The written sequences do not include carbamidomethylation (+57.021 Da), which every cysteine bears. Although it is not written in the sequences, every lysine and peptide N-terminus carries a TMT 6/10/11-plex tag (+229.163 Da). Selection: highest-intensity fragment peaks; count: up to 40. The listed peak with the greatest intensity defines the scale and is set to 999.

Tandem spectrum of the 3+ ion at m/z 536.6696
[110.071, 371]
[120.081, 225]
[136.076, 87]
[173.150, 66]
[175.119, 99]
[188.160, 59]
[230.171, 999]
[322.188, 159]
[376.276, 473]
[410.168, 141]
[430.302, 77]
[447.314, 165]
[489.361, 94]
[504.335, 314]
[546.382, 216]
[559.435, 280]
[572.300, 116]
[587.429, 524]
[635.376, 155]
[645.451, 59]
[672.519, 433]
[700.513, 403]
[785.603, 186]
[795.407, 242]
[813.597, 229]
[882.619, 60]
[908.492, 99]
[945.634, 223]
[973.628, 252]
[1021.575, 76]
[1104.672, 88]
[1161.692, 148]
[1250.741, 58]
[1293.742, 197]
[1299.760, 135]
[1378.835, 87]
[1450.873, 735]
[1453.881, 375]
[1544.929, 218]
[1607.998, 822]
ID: KIICMGAK [high]
Chemical formula: C63[13C]12H133N14[15N]3O16S2
Calculated monoisotopic mass: 1606.9871 Da
Bond coverage: 7 of 7
Protein match: Gamma-glutamylcyclotransferase (GGCT, O75223)
Species: Homo sapiens
Order not shown by the fragments: none
Assignments:
[110.071, 371] [?]
[120.081, 225] [?]
[136.076, 87] [?]
[173.150, 66] [?]
[175.119, 99] [?]
[188.160, 59] [?]
[230.171, 999] [intact tag]
[322.188, 159] [?]
[376.276, 473] [y1]
[410.168, 141] [?]
[430.302, 77] [?]
[447.314, 165] [y2]
[489.361, 94] [?]
[504.335, 314] [y3]
[546.382, 216] [?]
[559.435, 280] [a1]
[572.300, 116] [?]
[587.429, 524] [b1]
[635.376, 155] [y4]
[645.451, 59] [?]
[672.519, 433] [a2]
[700.513, 403] [b2]
[785.603, 186] [a3]
[795.407, 242] [y5]
[813.597, 229] [b3]
[882.619, 60] [?]
[908.492, 99] [y6]
[945.634, 223] [a4]
[973.628, 252] [b4]
[1021.575, 76] [y7]
[1104.672, 88] [b5]
[1161.692, 148] [b6]
[1250.741, 58] [?]
[1293.742, 197] [?]
[1299.760, 135] [?]
[1378.835, 87] [?]
[1450.873, 735] [?]
[1453.881, 375] [?]
[1544.929, 218] [?]
[1607.998, 822] [p]

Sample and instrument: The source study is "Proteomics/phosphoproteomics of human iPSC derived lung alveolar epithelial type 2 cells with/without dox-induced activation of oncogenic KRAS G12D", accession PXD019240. The sample derives from Homo sapiens. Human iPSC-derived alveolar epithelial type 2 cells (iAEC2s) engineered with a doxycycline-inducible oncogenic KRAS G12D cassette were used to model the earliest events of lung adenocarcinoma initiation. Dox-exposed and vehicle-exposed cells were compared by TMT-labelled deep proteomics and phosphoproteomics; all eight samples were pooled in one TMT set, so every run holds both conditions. Conditions of this sample: strain: iPSC line with NKX2-1 GFP and SFTPC tdTomato reporters; material: iPSC-derived alveolar epithelial type 2 cells; genotype: doxycycline-inducible KRAS G12D in AAVS1; extract: whole proteome; tmt mix: doxycycline vs vehicle. Digestion: trypsin. The spectra were recorded on Q Exactive HF-X. Note that fragments of known charge are reported as if singly charged.